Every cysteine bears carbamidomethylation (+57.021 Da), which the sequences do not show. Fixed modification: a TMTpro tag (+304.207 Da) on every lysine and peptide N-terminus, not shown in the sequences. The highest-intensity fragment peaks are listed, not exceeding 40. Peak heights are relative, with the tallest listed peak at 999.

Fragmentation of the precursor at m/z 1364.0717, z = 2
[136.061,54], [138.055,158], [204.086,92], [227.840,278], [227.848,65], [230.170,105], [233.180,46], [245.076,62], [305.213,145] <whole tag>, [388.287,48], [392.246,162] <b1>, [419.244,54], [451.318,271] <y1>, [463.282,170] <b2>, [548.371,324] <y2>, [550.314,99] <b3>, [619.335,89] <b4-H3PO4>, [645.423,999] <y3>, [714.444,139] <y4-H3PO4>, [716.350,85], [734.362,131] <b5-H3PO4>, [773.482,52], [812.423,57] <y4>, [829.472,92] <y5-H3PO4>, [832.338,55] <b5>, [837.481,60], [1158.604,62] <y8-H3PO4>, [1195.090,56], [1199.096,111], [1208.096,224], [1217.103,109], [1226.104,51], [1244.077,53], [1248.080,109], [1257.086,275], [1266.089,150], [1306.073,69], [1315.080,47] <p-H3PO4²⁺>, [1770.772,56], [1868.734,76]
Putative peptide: SASS[+79.9663]DTS[+79.9663]EELNSQDS[+79.9663]PPK (tentative, 60%); else SASS[+79.9663]DT[+79.9663]SEELNSQDS[+79.9663]PPK (doubtful, 35%)
Too few site-determining ions to place the modification firmly.
Protein: Na(+)/H(+) exchange regulatory cofactor NHE-RF1 (NHERF1, O14745); Position in protein: 288-305; Taxon: Homo sapiens; Measured neutral mass: 2726.129 Da

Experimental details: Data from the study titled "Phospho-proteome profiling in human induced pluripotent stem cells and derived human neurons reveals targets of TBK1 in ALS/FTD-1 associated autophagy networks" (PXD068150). The sample under study is from Homo sapiens. Digestion was done with trypsin. Method used for fragmentation: HCD.